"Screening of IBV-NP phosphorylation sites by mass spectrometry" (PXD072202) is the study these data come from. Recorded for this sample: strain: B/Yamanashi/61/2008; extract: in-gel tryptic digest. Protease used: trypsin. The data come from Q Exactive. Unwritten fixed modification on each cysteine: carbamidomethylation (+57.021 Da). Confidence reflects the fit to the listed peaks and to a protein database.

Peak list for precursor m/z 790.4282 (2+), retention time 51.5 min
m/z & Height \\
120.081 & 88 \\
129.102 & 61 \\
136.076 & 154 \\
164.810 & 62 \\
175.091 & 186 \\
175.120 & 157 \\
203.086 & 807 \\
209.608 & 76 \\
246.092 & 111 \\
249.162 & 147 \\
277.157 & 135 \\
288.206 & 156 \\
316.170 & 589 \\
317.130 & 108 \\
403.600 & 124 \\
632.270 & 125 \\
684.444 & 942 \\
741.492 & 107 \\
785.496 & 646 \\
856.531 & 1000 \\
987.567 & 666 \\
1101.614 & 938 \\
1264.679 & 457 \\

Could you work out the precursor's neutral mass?
Take the m/z, subtract 1.00728, multiply what remains by 2, and you get 1578.842 Da.

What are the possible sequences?
MALYNMATPVSILR (prob. 99%)

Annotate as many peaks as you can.
y8 (856.531), y6 (684.444), y10 (1101.614), b2 (203.086), y9 (987.567), y7 (785.496), b3 (316.170), y11 (1264.679), a2 (175.091), y1 (175.120), y2 (288.206), immonium Y (136.076), internal LY-CO (249.162), internal LY (277.157), internal NM (246.092), internal NMA (317.130)

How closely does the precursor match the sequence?
Expected m/z 790.4204; deviation +9.9 ppm.

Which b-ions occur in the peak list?
b2 and b3.

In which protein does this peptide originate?
Nucleoprotein (NP, A0A6G9JWQ2, Influenza B), residues 360 to 373.